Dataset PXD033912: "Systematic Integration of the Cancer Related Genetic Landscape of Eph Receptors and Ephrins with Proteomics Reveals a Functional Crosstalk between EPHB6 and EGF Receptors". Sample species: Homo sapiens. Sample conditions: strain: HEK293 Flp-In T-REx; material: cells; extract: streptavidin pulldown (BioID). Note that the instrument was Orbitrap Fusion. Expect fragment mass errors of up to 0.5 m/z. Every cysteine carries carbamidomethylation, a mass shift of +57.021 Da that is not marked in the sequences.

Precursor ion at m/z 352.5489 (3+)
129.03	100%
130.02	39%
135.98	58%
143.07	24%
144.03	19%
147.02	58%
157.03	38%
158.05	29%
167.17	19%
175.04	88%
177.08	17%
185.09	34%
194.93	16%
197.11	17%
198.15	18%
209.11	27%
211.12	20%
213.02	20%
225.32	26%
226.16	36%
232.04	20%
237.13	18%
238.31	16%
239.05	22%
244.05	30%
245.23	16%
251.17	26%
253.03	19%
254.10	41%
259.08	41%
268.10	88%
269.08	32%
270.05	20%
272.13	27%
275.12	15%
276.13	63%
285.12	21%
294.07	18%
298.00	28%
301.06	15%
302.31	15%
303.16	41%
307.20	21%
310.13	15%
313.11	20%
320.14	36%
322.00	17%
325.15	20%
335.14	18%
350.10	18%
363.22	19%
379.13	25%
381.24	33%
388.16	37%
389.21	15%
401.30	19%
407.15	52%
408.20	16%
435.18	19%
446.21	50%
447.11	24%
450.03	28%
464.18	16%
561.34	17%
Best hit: KRLPDGLTR - probable, 90%
Modified residues: none | Formula: C45H82N16O13 | Calculated monoisotopic mass: 1054.6247 Da | Cleavages seen: 6 of 8
Labelled peaks: 175.04: y1, 276.13: y2, 446.21: y4, 157.03: y1-H2O, 285.12: b2, 561.34: y5, 464.18: y8(2+)